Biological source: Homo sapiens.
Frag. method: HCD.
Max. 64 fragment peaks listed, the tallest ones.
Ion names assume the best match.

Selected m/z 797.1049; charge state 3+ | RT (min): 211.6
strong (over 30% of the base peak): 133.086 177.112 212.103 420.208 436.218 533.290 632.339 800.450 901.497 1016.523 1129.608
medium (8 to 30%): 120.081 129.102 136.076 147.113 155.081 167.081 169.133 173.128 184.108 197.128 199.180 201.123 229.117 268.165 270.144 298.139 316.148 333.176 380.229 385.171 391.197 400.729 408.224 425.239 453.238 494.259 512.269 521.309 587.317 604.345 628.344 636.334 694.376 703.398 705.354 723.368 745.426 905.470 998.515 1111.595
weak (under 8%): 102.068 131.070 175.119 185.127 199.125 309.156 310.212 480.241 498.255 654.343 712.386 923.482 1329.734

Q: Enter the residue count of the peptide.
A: 23 residues in total.

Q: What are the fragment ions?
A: 147.113 y1 | 333.176 y3 | 420.208 y4 | 533.290 y5 | 703.398 y7 | 800.450 y8 | 400.729 y8(2+) | 901.497 y9 | 1016.523 y10 | 1129.608 y11 | 1329.734 y13 | 436.218 b4 | 632.339 b6 | 745.426 b7 | 129.102 y1-H2O | 316.148 y3-NH3 | 998.515 y10-H2O | 1111.595 y11-H2O | 197.128 a2 | 408.224 a4 | 604.345 a6 | 155.081 internal PG | 173.128 internal SI-CO | 184.108 internal PN-CO | 201.123 internal SI | 212.103 internal PN | 229.117 internal LD | 268.165 internal PGI | 309.156 internal PNP | 310.212 internal PVL | 425.239 internal PVLD | 512.269 internal PVLDS | 521.309 internal PNPVL | 636.334 internal PNPVLD

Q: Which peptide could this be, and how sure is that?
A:
- [Gln->pyro-Glu]-QLPNPVLDSISIIDTPGILSGEK [near certain, 99%]

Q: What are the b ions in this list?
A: b4, b6 and b7.

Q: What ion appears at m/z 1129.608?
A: The peak at m/z 1129.608 is assigned to y11, which represents the last 11 residues (IDTPGILSGEK), charge 1+.

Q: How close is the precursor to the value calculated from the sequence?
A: The calculated m/z comes out at 797.1002, for an error of +5.9 ppm.

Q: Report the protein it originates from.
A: EH domain-containing protein 1 (EHD1, Q9H4M9), residues 140 to 162.